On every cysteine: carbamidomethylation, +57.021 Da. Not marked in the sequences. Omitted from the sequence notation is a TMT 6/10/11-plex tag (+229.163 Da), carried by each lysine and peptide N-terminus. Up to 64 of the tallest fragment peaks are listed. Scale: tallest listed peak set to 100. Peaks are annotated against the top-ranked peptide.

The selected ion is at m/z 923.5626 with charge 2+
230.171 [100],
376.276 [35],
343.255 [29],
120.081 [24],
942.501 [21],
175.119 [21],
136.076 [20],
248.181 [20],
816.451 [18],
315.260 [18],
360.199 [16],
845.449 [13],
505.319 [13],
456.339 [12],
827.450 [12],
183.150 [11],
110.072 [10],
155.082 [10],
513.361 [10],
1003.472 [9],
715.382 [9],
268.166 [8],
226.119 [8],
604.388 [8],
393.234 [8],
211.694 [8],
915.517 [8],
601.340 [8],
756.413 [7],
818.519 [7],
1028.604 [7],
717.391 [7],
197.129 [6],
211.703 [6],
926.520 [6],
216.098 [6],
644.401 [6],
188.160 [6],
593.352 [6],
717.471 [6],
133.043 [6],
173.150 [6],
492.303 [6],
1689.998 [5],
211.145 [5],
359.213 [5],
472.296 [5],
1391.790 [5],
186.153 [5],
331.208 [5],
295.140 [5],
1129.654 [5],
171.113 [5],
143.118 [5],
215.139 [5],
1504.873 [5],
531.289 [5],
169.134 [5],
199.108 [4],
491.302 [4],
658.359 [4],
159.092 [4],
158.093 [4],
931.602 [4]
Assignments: y1 +K (376.276) | y2 +E (505.319) | y3 +V (604.388) | y4 +L (717.471) | y5 +T (818.519) | y6 +L (931.602) | b1 +I (343.255) | b2 +L (456.339) | b3 +G (513.361) | b4 +M (644.401) | b6 +GD (816.451) | b7 +V (915.517) | b8 +L (1028.604) | b9 +T (1129.654) | y9-NH3++ (593.352) | a1 (315.260) | tag ion (230.171)
Match: ILGMGDVLTLVEK
Probability: 99%
Modifications: only the fixed ones
Chemical formula: C78[13C]8H150N16[15N]2O23S
Calculated monoisotopic mass: 1845.1051 Da
Share of listed intensity explained: 43%
Cleavages seen: 11 of 12
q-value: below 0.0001
Probable co-eluting peptide: ELEGGCQVPIGVNTAIADGTLTLTGM(ox)VASLDGQR/4 at m/z 922.98, with y1 (175.119) | y3 (360.199) | b2 (472.296) | b3 (601.340) | b4 (658.359) | b5 (715.382) | y8 (845.449) | b7 (1003.472)

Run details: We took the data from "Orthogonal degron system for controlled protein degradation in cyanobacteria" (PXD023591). The sample was sourced from Synechococcus elongatus PCC 7942 = FACHB-805. Experimental condition: strain: PCC 7942; method: TMT labelling, nanoLC-MS/MS Q Exactive HF-X, HCD DDA; mixed conditions: uninduced, 2 h induced, 4 h induced degron system (3 replicates each). Enzymatic digestion was performed using trypsin.